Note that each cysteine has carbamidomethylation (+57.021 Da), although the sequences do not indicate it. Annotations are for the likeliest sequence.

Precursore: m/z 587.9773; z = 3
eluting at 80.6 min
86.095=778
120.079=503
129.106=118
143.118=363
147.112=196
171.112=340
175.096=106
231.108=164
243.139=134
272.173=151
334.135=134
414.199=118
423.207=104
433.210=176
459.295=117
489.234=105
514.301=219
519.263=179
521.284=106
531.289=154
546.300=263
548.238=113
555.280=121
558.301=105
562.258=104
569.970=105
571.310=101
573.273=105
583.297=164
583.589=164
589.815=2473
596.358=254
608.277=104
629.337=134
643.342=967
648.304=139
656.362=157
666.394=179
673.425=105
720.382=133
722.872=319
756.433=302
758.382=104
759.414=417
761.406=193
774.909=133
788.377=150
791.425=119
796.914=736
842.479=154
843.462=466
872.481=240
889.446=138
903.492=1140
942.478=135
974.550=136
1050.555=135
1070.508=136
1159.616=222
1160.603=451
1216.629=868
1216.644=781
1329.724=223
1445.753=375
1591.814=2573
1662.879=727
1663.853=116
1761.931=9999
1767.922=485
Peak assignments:
147.112,y1
459.295,y4
596.358,y5
759.414,y6
1159.616,y10
1216.629,y11
1329.724,y12
722.872,y13 2+
1591.814,y14
1662.879,y15
171.112,b2
433.210,b4
546.300,b5
571.310,y10-H2O 2+
656.362,y12-H2O 2+
143.118,a2
1761.931,prec
86.095,imm L/I
120.079,imm F
Ranking:
1. VAFDIGGETIYHLAQK (high)
Modifications: none; Mass error: +0.2 ppm; Bonds covered: 10 of 15; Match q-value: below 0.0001

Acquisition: This sample is of Pseudomonas fluorescens origin. Recorded for this sample: material: cells; medium: BHI broth; time: 24 h growth; extract: whole-cell lysate, tryptic digest. For digestion, trypsin was used. Mass spectrometer used: TripleTOF 6600.